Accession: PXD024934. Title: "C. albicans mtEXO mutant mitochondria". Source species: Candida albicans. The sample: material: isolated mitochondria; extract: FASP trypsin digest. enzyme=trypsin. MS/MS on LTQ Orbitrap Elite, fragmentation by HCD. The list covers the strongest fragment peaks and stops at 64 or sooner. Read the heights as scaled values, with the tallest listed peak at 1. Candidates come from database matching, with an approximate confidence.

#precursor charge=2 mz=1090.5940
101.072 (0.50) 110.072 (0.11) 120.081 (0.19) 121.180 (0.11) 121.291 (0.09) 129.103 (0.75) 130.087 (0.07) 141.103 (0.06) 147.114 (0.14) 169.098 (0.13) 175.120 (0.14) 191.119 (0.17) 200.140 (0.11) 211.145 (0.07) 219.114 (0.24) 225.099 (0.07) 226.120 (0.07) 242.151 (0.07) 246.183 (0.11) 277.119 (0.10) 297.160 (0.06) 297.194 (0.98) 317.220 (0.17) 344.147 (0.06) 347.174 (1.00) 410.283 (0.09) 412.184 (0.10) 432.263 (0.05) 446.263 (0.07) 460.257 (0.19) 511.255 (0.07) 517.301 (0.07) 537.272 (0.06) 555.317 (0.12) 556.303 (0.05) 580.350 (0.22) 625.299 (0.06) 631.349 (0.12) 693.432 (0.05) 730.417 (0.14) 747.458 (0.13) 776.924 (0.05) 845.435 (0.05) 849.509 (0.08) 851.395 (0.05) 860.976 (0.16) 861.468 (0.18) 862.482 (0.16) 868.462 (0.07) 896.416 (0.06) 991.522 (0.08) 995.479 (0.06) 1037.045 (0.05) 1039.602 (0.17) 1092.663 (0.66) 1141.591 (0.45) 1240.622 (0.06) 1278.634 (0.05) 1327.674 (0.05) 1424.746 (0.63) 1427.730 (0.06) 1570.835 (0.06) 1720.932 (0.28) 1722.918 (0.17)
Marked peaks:
347.174 b3
297.194 int. PAK
129.103 y1-H2O
1424.746 y14
101.072 imm. Q
1141.591 y11
1720.932 y17
219.114 b2
580.350 int. PAKPSV
120.081 imm. F
460.257 b4
191.119 a2
317.220 y3
1039.602 b10
860.976 y17^2
730.417 y7
147.114 y1
169.098 int. PA
631.349 y6
200.140 int. AK
246.183 y2
412.184 int. PQAD
226.120 int. PQ
130.087 y1-NH3
446.263 y4
511.255 int. PQADV
242.151 int. QL
211.145 int. LP
517.301 y5
625.299 int. PQADVN
141.103 int. PA-CO
845.435 y8
776.924 y15^2
432.263 a4
Best candidate: AFQLPAKPSVPQADVNAEAVK
Match probability: 0.99
Modified residues: none; Calculated monoisotopic mass: 2179.1637 Da; Precursor mass error: +4.5 ppm; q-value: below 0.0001; Species: Candida albicans; Residues whose order the peaks leave open: A1-F2, P5-A6, P8-V10, P11-A13